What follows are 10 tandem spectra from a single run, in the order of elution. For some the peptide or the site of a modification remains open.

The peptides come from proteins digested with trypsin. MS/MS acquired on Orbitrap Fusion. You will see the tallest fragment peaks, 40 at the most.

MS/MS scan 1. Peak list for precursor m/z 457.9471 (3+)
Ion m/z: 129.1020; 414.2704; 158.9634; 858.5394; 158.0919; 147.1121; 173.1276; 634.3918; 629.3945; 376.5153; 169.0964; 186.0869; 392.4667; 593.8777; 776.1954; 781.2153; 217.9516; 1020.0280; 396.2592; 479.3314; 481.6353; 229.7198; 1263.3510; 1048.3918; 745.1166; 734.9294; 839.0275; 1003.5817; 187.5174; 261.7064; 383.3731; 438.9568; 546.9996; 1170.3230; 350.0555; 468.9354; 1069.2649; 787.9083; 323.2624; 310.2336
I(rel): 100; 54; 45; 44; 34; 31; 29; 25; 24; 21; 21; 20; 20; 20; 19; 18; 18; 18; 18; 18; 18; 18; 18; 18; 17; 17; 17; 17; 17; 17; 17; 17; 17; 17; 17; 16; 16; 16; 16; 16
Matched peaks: [(129.1020, "y1-H2O"), (414.2704, "y4"), (858.5394, "y8"), (158.0919, "a2"), (147.1121, "y1"), (629.3945, "y12++"), (186.0869, "b2"), (593.8777, "y11++"), (396.2592, "y4-H2O")]
Candidates:
* NASIKSTKKPAVK (90%)
Formula: C60H110N18O18
Theoretical neutral mass: 1370.8245 Da
Share of listed intensity explained: 37%
Residues whose order the peaks leave open: S3-K5, S6-K9, P10-V12

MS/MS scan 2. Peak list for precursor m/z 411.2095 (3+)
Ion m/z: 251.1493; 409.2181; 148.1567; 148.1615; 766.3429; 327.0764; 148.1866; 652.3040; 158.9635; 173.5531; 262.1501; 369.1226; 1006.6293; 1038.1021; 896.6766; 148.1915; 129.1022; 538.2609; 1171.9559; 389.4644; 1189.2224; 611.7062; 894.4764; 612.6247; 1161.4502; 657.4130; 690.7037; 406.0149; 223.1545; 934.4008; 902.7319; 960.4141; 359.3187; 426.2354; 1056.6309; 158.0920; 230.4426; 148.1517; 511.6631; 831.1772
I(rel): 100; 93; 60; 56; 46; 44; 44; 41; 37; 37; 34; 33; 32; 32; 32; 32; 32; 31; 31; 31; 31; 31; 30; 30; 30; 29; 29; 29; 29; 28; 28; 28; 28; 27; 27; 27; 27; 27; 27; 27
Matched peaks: [(251.1493, "b2"), (409.2181, "y3"), (766.3429, "y6"), (652.3040, "y5"), (262.1501, "y2"), (538.2609, "y4"), (223.1545, "a2"), (158.0920, "y1-NH3")]
Candidates:
* HLSKNNEFSR (98%)
Formula: C52H82N18O17
Theoretical neutral mass: 1230.6105 Da
Share of listed intensity explained: 28%
Residues whose order the peaks leave open: H1-L2, S3-K4, S9-R10

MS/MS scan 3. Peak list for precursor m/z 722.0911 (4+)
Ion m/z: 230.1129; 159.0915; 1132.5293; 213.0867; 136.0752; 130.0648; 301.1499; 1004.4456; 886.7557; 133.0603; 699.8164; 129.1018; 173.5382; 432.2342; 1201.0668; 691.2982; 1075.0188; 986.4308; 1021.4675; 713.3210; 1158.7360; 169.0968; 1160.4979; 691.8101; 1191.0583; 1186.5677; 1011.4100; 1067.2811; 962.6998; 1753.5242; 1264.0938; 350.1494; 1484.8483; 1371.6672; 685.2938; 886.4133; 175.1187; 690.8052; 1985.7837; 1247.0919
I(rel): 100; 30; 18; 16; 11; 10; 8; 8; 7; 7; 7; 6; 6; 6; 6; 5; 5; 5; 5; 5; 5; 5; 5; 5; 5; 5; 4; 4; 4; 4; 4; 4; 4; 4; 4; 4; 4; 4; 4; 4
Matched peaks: [(230.1129, "y2"), (159.0915, "imm W"), (1132.5293, "b13"), (213.0867, "y2-NH3"), (136.0752, "imm Y"), (301.1499, "y3"), (1004.4456, "b12"), (133.0603, "y1"), (1075.0188, "b23++"), (986.4308, "b12-H2O"), (169.0968, "int(PA)"), (1191.0583, "b25-H2O++"), (350.1494, "int(YW)"), (1371.6672, "b16")]
Candidates:
* ESGAGGGRASSSKPAASKPSYSQSYWAPN (90%)
Formula: C123H185N37O44
Theoretical neutral mass: 2884.3376 Da
Share of listed intensity explained: 64%
Residues whose order the peaks leave open: E1-S12, P14-A16, S17-Q23, S24-W26

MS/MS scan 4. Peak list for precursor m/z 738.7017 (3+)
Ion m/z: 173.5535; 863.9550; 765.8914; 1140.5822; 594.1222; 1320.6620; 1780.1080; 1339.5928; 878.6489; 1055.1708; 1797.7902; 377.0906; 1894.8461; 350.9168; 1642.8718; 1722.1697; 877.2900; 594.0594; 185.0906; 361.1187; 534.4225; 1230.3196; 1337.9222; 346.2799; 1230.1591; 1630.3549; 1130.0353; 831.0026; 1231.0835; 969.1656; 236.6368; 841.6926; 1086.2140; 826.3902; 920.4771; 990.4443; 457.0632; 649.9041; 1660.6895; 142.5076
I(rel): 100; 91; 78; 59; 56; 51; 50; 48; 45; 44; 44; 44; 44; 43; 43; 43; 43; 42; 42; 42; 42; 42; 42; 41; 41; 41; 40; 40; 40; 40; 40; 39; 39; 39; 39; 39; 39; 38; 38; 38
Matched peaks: [(863.9550, "y15++"), (765.8914, "y13++"), (1140.5822, "y10"), (826.3902, "y7")]
Candidates:
* VSGEDPVYVQSVKEHGAAWR (60%)

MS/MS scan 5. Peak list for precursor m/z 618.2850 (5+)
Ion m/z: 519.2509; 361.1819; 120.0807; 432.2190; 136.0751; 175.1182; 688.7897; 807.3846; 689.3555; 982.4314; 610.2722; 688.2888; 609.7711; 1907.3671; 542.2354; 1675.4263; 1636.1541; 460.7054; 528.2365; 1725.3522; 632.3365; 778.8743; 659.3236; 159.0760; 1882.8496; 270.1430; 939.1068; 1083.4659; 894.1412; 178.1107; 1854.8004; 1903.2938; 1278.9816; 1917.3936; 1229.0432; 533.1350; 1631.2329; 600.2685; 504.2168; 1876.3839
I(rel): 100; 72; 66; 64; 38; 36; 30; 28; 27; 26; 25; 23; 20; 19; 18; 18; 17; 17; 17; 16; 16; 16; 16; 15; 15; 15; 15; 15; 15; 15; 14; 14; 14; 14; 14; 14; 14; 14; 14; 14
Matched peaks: [(519.2509, "y5"), (361.1819, "y3"), (120.0807, "imm F"), (432.2190, "y4"), (136.0751, "imm Y"), (175.1182, "y1"), (688.7897, "b12++ M+1"), (807.3846, "y16++"), (689.3555, "y7"), (688.2888, "b12++"), (542.2354, "b10++"), (460.7054, "b9++"), (632.3365, "y6"), (778.8743, "y15++"), (659.3236, "b6"), (159.0760, "int(SA)"), (270.1430, "b3-H2O"), (1083.4659, "b10")]
Candidates:
* SSLPHHM(ox)GGYYEVGYGGRDATFGLSAGER (90%)
Formula: C134H195N39O44S
Theoretical neutral mass: 3086.3941 Da
Share of listed intensity explained: 63%
Residues whose order the peaks leave open: S1-H6, M7-G9, Y11-E12, Y15-F22, G27-E28

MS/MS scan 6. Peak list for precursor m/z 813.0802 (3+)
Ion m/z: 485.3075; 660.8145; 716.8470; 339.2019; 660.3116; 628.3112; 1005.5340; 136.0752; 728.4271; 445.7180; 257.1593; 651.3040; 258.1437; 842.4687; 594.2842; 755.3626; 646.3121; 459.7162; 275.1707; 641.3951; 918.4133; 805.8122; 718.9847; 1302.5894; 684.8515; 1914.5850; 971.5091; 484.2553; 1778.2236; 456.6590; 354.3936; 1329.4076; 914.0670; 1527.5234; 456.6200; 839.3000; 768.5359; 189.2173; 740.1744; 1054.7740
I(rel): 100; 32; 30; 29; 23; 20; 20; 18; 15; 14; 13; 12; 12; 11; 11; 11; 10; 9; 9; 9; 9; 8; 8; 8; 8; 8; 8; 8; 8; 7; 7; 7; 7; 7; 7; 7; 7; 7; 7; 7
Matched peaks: [(485.3075, "y4"), (660.8145, "b11++ M+1"), (716.8470, "b12++"), (339.2019, "int(PLQ)"), (660.3116, "b11++"), (1005.5340, "y9"), (136.0752, "imm Y"), (728.4271, "y7"), (257.1593, "y2-H2O"), (651.3040, "b11-H2O++"), (258.1437, "y2-NH3"), (842.4687, "y8"), (594.2842, "b10-H2O++"), (755.3626, "b6"), (459.7162, "b7++"), (275.1707, "y2"), (641.3951, "y6"), (918.4133, "b7"), (1302.5894, "b11-NH3")]
Candidates:
* SNM(ox)IRHYLSSNLYNSGVPLQK (90%)
Formula: C106H169N31O33S
Theoretical neutral mass: 2436.2220 Da
Share of listed intensity explained: 68%
Residues whose order the peaks leave open: S1-H6, L8-N11, G16-V17, P18-L19, Q20-K21

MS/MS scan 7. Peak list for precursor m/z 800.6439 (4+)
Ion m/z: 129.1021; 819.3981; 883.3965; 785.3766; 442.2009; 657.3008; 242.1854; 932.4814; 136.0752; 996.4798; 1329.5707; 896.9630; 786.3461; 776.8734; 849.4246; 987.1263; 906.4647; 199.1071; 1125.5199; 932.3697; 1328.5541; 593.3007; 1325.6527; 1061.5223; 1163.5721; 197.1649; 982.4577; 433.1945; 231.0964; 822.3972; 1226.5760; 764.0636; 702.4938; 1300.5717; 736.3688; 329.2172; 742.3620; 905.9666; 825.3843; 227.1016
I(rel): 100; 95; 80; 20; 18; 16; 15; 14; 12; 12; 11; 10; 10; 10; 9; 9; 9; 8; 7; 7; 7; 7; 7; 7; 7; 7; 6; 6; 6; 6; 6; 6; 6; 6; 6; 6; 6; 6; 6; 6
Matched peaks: [(819.3981, "y7-CH4SO"), (883.3965, "y7"), (785.3766, "b14++"), (442.2009, "y7++"), (657.3008, "y5"), (242.1854, "b2"), (932.4814, "y8-CH4SO"), (136.0752, "imm Y"), (996.4798, "y8"), (896.9630, "b16-H2O++"), (786.3461, "y6"), (849.4246, "b15++"), (906.4647, "b16++ M+1"), (199.1071, "int(PE-CO)"), (1125.5199, "y9"), (593.3007, "y5-CH4SO"), (1061.5223, "y9-CH4SO"), (433.1945, "y7-H2O++"), (231.0964, "int(TE)"), (1226.5760, "y10"), (329.2172, "b3"), (905.9666, "b16++"), (227.1016, "int(PE)")]
Candidates:
* LKSDTNDENRPVAEKLYTELPETSFM(ox)R (90%)
Formula: C137H219N37O49S
Theoretical neutral mass: 3198.5503 Da
Share of listed intensity explained: 65%
Residues whose order the peaks leave open: L1-K2, D4-E14, T23-R27

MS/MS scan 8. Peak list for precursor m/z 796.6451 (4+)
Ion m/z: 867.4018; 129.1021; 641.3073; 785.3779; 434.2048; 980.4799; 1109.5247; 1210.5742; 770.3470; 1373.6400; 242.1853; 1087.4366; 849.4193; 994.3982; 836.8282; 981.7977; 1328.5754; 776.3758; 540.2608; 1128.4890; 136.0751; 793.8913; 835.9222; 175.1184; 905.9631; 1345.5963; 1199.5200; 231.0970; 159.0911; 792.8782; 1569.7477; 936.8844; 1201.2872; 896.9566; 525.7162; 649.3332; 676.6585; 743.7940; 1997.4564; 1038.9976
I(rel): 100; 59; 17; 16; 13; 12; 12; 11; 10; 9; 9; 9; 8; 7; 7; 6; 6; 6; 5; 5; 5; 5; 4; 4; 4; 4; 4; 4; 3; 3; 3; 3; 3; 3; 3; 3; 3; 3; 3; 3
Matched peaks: [(867.4018, "y7"), (641.3073, "y5"), (785.3779, "b14++"), (434.2048, "y7++"), (980.4799, "y8"), (1109.5247, "y9"), (1210.5742, "y10"), (770.3470, "y6"), (1373.6400, "y11"), (242.1853, "b2"), (849.4193, "b15++"), (776.3758, "b14-H2O++"), (540.2608, "y4"), (136.0751, "imm Y"), (175.1184, "y1"), (905.9631, "b16++"), (231.0970, "int(TE)"), (1569.7477, "b14"), (896.9566, "b16-H2O++")]
Candidates:
* LKSDTNDENRPVAEKLYTELPETSFMR (90%)
Formula: C137H219N37O48S
Theoretical neutral mass: 3182.5554 Da
Share of listed intensity explained: 63%
Residues whose order the peaks leave open: L1-K2, S3-E14, S24-M26

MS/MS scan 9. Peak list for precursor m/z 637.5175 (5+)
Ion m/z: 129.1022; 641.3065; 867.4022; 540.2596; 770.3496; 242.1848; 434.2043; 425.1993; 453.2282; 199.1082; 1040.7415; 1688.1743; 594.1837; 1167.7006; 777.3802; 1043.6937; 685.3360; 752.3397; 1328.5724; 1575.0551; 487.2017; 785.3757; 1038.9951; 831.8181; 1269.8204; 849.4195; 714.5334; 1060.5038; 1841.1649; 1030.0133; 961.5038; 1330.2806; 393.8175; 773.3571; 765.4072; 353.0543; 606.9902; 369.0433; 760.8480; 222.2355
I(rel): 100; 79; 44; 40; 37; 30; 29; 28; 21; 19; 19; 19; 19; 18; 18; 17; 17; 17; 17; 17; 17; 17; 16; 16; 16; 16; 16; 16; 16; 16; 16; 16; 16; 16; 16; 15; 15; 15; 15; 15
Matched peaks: [(641.3065, "y5"), (867.4022, "y7"), (540.2596, "y4"), (770.3496, "y6"), (242.1848, "b2"), (434.2043, "y7++"), (425.1993, "y7-H2O++"), (453.2282, "y3"), (685.3360, "b12++"), (752.3397, "y6-H2O"), (785.3757, "b14++"), (849.4195, "b15++")]
Candidates:
* LKSDTNDENRPVAEKLYTELPETSFMR (90%)
Formula: C137H219N37O48S
Theoretical neutral mass: 3182.5554 Da
Share of listed intensity explained: 41%
Residues whose order the peaks leave open: L1-K2, S3-V12, A13-E14, L16-L20, F25-R27

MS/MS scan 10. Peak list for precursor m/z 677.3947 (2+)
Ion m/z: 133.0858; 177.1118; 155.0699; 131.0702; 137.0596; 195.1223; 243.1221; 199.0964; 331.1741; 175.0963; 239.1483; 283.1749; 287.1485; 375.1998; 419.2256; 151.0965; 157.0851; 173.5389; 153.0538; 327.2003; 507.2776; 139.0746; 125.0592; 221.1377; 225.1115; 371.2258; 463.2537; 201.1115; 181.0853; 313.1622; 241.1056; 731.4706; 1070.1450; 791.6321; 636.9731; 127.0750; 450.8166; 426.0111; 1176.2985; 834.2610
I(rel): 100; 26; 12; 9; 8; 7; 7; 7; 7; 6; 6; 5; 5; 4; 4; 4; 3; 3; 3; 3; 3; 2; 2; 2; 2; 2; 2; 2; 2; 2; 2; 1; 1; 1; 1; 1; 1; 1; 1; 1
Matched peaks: [(287.1485, "y6++"), (419.2256, "y4")]
Candidates:
* ITSLPIRGPSQGK (35%)